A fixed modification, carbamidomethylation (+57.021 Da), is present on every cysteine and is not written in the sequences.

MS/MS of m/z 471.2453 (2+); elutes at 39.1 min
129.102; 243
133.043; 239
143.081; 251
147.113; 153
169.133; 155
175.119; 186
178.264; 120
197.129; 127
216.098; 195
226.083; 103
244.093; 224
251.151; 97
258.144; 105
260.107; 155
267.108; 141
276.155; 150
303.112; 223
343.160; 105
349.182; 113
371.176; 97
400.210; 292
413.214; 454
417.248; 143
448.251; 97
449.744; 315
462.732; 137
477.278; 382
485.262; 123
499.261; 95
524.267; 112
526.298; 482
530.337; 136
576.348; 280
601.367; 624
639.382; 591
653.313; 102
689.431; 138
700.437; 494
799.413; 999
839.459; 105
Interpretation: (+43.01)-VCLLHEK
Certainty: good
Mass error: -4.2 ppm
Bond coverage: 6 of 6
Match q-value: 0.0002
Protein match: Albumin (Alb, P07724)
Location: 484-490
Organism: Mus musculus
Measured neutral mass: 940.476 Da
Fragment matches:
- y6, 799.413
- y5, 639.382
- y4, 526.298
- y3, 413.214
- y6 2+, 400.210
- b1, 143.081
- y1-H2O, 129.102
- imm. C(cam), 133.043
- b2, 303.112
- y1, 147.113
- y2, 276.155
- int. HE, 267.108
- p-NH3 2+, 462.732
- int. CLLH, 524.267
- y2-H2O, 258.144
- int. LH, 251.151

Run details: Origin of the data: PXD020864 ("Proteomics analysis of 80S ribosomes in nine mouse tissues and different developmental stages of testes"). Sample source (organism): Mus musculus. Sample details: material: liver; time: adult; extract: 80S ribosome (monosome) proteins. Protease used: trypsin. Fragmentation: HCD; instrument: Orbitrap Fusion Lumos.